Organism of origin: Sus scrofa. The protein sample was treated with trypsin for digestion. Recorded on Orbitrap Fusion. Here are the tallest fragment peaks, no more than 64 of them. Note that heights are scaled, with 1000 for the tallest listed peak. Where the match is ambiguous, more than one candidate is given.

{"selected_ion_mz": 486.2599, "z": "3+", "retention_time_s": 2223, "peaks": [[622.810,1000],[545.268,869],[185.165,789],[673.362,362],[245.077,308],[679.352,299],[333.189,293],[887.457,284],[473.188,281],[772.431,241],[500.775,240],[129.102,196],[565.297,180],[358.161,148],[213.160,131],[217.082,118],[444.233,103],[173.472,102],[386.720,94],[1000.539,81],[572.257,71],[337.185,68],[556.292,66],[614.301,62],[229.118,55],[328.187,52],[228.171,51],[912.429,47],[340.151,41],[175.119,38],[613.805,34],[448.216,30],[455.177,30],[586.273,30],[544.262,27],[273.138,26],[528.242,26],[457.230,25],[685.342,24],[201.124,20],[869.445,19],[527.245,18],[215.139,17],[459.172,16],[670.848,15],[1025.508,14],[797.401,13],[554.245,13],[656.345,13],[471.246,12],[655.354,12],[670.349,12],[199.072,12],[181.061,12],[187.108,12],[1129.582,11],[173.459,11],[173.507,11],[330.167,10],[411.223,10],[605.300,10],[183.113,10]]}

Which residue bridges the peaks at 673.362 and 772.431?
Here the gap is 99.069, a match for valine (V) with its residue mass of 99.068.

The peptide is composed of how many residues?
Length: 13 residues.

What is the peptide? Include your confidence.
VIDELDVKPDGTR
Certainty: 0.99
Could also be: none

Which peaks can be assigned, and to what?
  175.119 y1
  185.165 a2
  201.124 internal-ID-28
  213.160 b2
  217.082 internal-DE-28
  228.171 internal-VK
  229.118 internal-ID
  245.077 internal-DE
  273.138 y5^2
  328.187 b3
  333.189 y3
  337.185 y6^2
  340.151 internal-IDE-18
  358.161 internal-IDE
  386.720 y7^2
  444.233 y8^2
  448.216 y4
  457.230 b4
  471.246 internal-IDEL
  473.188 internal-DELD
  500.775 y9^2
  528.242 y5-17
  545.268 y5
  556.292 y10-18^2
  565.297 y10^2
  613.805 y11-18^2
  614.301 y11-17^2
  622.810 y11^2
  655.354 y6-18
  670.349 y12-18^2
  670.848 y12-18^2 M+1
  673.362 y6
  679.352 y12^2
  685.342 b6
  772.431 y7
  869.445 y8-18
  887.457 y8
  1000.539 y9
  1129.582 y10